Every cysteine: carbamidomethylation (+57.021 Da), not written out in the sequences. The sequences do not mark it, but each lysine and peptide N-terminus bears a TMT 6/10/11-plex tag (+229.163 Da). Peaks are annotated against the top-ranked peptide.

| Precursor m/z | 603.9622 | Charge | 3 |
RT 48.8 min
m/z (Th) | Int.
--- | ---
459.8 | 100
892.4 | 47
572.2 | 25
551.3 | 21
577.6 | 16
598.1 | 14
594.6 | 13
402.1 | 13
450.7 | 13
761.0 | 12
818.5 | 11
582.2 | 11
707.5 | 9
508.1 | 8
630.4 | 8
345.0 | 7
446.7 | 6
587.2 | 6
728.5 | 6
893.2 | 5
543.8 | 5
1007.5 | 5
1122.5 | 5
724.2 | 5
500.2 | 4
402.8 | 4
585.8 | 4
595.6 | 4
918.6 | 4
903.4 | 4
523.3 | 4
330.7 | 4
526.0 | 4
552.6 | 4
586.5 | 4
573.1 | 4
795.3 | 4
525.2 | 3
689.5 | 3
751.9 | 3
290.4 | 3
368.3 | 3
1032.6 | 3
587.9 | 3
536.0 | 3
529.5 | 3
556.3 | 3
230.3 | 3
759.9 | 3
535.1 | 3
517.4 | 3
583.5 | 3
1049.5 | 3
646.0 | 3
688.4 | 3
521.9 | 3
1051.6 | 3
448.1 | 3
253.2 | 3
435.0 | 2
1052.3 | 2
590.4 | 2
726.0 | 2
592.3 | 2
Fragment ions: y6 at 724.2, y7 +A at 795.3, y8 +P at 892.4, y8++ at 446.7, y9 +D at 1007.5, y10 +D at 1122.5, y11++ +H at 630.4, b3 +LAH at 551.3, b4 +H at 688.4, b6 +DD at 918.6, b6++ at 459.8, b7++ +P at 508.1, b8++ +A at 543.8, b10++ +FG at 646.0, b12++ +TE at 761.0, b13++ +D at 818.5, b6-H2O++ at 450.7, a3 at 523.3, y3-NH3 or b5++ at 402.1, p-H2O+++ at 598.1, y8 iso1 at 893.2
Best match: LAHHDDPAFGTEDR [99%]
PTMs: only the fixed ones
Calculated mass: 1808.8645 Da
Mass error: +0.2 ppm
Matched intensity: 59%
Backbone bonds with an ion: 9 of 13
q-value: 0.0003
Protein: DNA-dependent protein kinase catalytic subunit (PAPYR_1874, A0ABQ8USC9)
Residues: 1415-1428
Protein's organism: Paratrimastix pyriformis
Stretches of unproven order: L1-H3, F9-G10, T11-E12

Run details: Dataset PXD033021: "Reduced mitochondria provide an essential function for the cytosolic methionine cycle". Biological source: Paratrimastix pyriformis. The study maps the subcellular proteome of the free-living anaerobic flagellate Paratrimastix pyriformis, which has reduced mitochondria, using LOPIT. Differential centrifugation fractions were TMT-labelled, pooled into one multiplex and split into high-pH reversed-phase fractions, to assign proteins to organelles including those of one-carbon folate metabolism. Experimental condition: material: cells; tmt channels: differential centrifugation subcellular fractions (LOPIT). The proteins had been digested by trypsin. For these measurements the instrument was Orbitrap Fusion and fragmentation was done by CID. Fragment m/z values are accurate only to about 0.5.